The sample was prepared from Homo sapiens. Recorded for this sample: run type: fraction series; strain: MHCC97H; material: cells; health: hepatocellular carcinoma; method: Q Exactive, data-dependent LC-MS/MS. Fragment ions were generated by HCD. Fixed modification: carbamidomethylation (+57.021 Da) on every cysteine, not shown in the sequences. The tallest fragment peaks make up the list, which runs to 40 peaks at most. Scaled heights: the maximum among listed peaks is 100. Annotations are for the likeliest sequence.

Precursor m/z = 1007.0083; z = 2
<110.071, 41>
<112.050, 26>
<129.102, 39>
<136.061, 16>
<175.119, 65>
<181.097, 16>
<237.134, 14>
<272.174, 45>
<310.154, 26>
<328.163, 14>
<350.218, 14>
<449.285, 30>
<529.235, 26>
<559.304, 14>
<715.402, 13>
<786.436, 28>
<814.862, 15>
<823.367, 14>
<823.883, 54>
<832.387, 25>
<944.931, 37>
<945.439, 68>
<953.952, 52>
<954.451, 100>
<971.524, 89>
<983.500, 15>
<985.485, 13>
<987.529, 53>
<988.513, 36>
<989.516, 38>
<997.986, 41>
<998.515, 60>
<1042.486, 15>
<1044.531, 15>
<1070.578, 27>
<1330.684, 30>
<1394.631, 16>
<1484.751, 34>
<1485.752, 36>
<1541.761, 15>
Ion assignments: 971.524 y_10, 175.119 y_1, 998.515 precursor-NH3++, 272.174 y_2, 997.986 precursor-H2O++, 1485.752 y_15 iso1, 1484.751 y_15, 1330.684 y_13, 786.436 y_8, 1070.578 y_11, 529.235 b_6, 1042.486 b_11, 715.402 y_7
Candidates:
1. KN[+0.9840]GNGGPGPYVGQAGTATLPR (50%)
2. KNGN[+0.9840]GGPGPYVGQAGTATLPR (40%)
Same sequence; the site is what is uncertain.
Protein match: Catenin delta-1 (CTNND1, O60716)
Protein positions: 184-204
Neutral mass: 2012.002 Da